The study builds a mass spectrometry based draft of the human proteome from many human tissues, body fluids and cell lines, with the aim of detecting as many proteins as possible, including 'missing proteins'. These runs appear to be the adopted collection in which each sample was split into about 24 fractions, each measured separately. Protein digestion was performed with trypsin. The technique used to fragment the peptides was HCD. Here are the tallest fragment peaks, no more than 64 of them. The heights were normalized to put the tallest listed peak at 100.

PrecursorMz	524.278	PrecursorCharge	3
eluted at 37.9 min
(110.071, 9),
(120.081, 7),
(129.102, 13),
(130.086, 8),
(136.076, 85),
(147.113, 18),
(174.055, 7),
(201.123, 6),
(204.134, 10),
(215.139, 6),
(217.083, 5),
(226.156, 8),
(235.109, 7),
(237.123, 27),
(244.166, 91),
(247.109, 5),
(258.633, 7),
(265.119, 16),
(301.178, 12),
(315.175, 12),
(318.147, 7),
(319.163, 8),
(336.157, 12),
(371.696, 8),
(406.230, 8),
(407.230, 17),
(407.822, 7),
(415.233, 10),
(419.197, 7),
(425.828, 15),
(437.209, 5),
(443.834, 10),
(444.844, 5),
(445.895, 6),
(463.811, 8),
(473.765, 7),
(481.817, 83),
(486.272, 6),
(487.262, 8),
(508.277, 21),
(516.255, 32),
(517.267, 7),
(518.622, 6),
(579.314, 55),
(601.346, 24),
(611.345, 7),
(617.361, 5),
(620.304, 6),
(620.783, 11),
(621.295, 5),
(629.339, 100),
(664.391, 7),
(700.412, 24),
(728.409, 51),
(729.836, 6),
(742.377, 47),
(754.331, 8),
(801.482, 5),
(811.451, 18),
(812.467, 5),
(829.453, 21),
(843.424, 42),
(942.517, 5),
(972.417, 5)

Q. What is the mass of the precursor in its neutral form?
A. (m/z − 1.00728) × 3 = 1569.812 Da.

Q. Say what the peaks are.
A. y(1) +K 147.113, y(2) +P 244.166, y(3) +Y 407.230, y(4) +T 508.277, y(5) +A 579.314, y(6) +Y 742.377, y(6)²⁺ 371.696, y(7) +T 843.424, b(4) 516.255, b(4)²⁺ 258.633, b(5) +L 629.339, b(5)²⁺ 315.175, b(6) +V 728.409, b(7) +T 829.453, b(7)²⁺ 415.233, y(1)-H2O 129.102, y(1)-NH3 130.086, y(2)-H2O 226.156, b(7)-H2O 811.451, b(7)-H2O²⁺ 406.230, a(5) 601.346, a(6) 700.412, internal VT 201.123, internal YA 235.109, internal TY-CO 237.123, internal TY-H2O 247.109, internal TY 265.119, internal TYA-H2O 318.147, internal TYA 336.157, imm Y 136.076

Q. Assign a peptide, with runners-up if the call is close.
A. [+42.0106]-PRYGLVTYATYPK - high, 99%

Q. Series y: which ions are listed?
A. y1, y2, y3, y4, y5, y6 and y7.

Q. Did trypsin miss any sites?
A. missed=1; after R2.

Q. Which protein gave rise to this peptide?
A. Complement factor B (CFB, P00751), residues 307 to 319.